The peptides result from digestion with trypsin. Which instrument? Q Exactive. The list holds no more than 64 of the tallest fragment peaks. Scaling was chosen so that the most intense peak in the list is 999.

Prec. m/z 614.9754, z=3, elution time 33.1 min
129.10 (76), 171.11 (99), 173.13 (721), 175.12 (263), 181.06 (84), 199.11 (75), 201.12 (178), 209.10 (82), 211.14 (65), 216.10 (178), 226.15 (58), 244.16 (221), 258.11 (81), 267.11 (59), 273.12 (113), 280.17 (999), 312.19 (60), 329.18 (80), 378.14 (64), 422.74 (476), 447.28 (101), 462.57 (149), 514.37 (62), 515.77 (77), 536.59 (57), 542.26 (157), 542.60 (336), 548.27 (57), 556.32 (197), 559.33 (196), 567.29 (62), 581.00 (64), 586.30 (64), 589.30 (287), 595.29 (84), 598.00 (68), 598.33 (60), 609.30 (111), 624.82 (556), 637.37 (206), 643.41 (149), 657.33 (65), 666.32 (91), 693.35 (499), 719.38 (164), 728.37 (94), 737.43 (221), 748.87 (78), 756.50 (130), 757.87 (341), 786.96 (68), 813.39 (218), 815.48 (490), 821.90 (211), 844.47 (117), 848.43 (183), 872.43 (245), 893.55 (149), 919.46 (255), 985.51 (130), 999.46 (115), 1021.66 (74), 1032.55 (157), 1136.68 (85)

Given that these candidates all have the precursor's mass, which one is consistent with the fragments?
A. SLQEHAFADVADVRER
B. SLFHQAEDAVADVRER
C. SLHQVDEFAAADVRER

A. Count of matched b and y ions: 17 for A, 10 for B and 5 for C.

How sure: almost certain
Assignments: 280.17 y4++, 173.13 a2, 624.82 y11++, 693.35 y12++, 422.74 y7++, 757.87 y13++, 589.30 y10++, 175.12 y1, 813.39 b7, 821.90 y14++, 559.33 y4, 201.12 b2, 844.47 y7, 999.46 b9, 609.30 precursor-NH3+++, 171.11 int. VA, 728.37 y6-NH3, 666.32 b6, 595.29 b5, 209.10 int. HA, 258.11 int. QE, 329.18 b3, 748.87 y13-H2O++, 515.77 y9++, 657.33 y5-NH3, 567.29 a5, 267.11 int. EH, 548.27 y14+++